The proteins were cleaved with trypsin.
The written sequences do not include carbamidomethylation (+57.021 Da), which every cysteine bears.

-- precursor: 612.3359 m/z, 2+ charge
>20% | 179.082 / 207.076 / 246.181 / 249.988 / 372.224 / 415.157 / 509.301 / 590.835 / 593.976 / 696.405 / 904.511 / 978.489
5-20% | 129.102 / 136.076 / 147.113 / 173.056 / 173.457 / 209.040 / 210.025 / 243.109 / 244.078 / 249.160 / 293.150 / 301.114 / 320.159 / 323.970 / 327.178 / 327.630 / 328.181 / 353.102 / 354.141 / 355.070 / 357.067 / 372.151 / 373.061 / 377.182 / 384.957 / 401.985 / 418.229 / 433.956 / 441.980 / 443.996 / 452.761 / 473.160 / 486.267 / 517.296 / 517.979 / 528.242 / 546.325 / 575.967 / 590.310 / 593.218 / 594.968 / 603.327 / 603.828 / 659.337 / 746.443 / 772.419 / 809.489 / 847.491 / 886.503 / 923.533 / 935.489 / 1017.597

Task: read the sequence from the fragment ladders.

The 2+ precursor ion, m/z 612.3359, has neutral mass 1222.657 Da.

The y ions, taken from the C-terminus, build up from water plus a proton (19.018):
y1 147.113: +128.095 = K
y2 246.181: +99.068 = V
y4 418.229: +172.048 = a gap (could be D + G, in either order)
y5 546.325: +128.096 = K
y7 746.443: +200.118 = a gap (could be L/I + S, or T + V, in either order)
y8 847.491: +101.048 = T
y9 904.511: +57.020 = G
y10 1017.597: +113.086 = L/I
Step from the final y ion to the whole peptide (MH+): 206.07 = Y with the terminal +43.01

b series read N-terminus first; origin at a proton (1.007):
b1 207.076: +206.069 = Y with the terminal +43.01
b2 320.159: +113.083 = L/I
b3 377.182: +57.023 = G
b 978.489: +601.307 = an unassigned stretch
Whole peptide (MH+, less water) minus the last b ion: 227.16 = a gap (could be K + V, in either order)

What the steps support is [Carbamyl]-YLGT[200.118]K[172.048]VK; they leave the rest open. I and L are not distinguished.

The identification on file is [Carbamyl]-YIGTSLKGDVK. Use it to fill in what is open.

- SL: calculated 200.116, observed 200.118
- GD: calculated 172.048, observed 172.048
Its calculated mass is 1222.656 Da, and the precursor gives 1222.657.

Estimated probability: 85%
Marked peaks: 147.113 [y1 +K], 246.181 [y2 +V], 418.229 [y4 +GD], 546.325 [y5 +K], 746.443 [y7 +SL], 847.491 [y8 +T], 904.511 [y9 +G], 452.761 [y9++], 1017.597 [y10 +I], 509.301 [y10++], 207.076 [b1 +[Carbamyl]-Y], 320.159 [b2 +I], 377.182 [b3 +G], 978.489 [b9], 129.102 [y1-H2O], 886.503 [y9-H2O], 179.082 [a1], 603.327 [parent-H2O++], 603.828 [parent-NH3++], 136.076 [imm. Y]